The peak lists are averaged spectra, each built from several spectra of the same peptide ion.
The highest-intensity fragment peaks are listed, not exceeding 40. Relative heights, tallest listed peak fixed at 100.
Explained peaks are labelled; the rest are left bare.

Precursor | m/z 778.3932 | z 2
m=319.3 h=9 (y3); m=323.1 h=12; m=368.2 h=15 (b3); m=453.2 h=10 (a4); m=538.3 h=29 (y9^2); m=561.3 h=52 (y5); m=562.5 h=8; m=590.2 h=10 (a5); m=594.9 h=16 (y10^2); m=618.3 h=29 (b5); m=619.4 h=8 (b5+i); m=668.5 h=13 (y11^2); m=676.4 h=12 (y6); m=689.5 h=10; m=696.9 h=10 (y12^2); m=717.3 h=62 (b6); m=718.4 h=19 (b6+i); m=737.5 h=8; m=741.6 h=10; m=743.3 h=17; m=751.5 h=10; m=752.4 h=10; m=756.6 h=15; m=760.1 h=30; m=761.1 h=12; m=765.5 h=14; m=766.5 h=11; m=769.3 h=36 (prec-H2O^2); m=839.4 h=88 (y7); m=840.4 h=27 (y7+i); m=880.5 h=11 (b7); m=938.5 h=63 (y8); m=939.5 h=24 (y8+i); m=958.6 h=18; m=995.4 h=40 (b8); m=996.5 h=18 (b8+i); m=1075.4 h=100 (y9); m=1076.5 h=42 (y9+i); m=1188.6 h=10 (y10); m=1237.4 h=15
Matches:
1) YGFIHVYDLETAK | almost certain, 99%
Molecular formula: C74H106N16O21
Explained intensity: 79%
From protein: Probable clathrin heavy chain (chc1, Q10161)
Order not shown by the fragments: L9-E10, T11-K13

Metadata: The sample originates from Schizosaccharomyces pombe. Which fragmentation method? CID. MS2 resolution: low (0.5 m/z tolerance).